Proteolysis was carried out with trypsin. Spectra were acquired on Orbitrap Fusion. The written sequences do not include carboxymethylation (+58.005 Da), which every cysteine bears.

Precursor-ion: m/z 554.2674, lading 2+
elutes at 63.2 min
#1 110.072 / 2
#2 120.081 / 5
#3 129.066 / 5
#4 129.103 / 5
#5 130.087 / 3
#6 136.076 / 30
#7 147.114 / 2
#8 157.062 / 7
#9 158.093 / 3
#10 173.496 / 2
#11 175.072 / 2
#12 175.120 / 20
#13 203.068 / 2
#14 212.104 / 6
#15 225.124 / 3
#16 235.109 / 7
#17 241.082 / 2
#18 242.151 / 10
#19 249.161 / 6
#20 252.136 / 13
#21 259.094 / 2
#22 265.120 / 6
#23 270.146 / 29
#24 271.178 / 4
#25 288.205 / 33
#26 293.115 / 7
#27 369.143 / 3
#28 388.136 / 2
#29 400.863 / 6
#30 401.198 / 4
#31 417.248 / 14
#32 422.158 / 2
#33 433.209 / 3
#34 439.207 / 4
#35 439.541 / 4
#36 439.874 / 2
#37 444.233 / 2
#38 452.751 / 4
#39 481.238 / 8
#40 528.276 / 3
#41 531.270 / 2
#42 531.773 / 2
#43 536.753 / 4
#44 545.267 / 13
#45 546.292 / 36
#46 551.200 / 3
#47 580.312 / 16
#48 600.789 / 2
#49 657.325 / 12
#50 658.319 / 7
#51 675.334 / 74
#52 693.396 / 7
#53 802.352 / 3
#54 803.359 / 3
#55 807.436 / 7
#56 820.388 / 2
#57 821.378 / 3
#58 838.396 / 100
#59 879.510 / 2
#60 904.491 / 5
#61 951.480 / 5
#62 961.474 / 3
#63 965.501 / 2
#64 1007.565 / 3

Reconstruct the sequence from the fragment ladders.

The precursor is at m/z 554.2674, its charge is 2+, and its neutral mass is 1106.520 Da.

Series: y; read from: C-terminus; start: water plus a proton (19.018):
y1 175.120: +156.102 = R
y2 288.205: +113.085 = L/I
y3 417.248: +129.043 = E
y4 546.292: +129.044 = E
y5 675.334: +129.042 = E
y6 838.396: +163.062 = Y
y7 951.480: +113.084 = L/I
Interval from the last y ion to the full peptide (MH+): 156.05 = Q with the terminal +27.99

The b series is read from the N-terminus and starts from a proton (1.007):
b1 157.062: +156.055 = Q with the terminal +27.99
b2 270.146: +113.084 = L/I
b3 433.209: +163.063 = Y

The matched peptide is [+27.9949]-QLYEEEIR, calculated mass 1106.524 Da. The masses do not tell L from I, so that choice is not read from the ladders.

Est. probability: 90%
Annotated peaks: a1 = 129.066 | immonium Y = 136.076 | b1 = 157.062 | y1-NH3 = 158.093 | y1 = 175.120 | internal EE-H2O = 241.082 | a2 = 242.151 | b2-H2O = 252.136 | internal EE = 259.094 | internal YE-CO = 265.120 | b2 = 270.146 | y2-NH3 = 271.178 | y2 = 288.205 | internal YE = 293.115 | internal EEE = 388.136 | y3 = 417.248 | internal YEE = 422.158 | b3 = 433.209 | y4-H2O = 528.276 | parent-H2O(2+) = 545.267 | y4 = 546.292 | internal YEEE = 551.200 | y5-H2O = 657.325 | y5 = 675.334 | y6-H2O = 820.388 | y6-NH3 = 821.378 | y6 = 838.396 | y7 = 951.480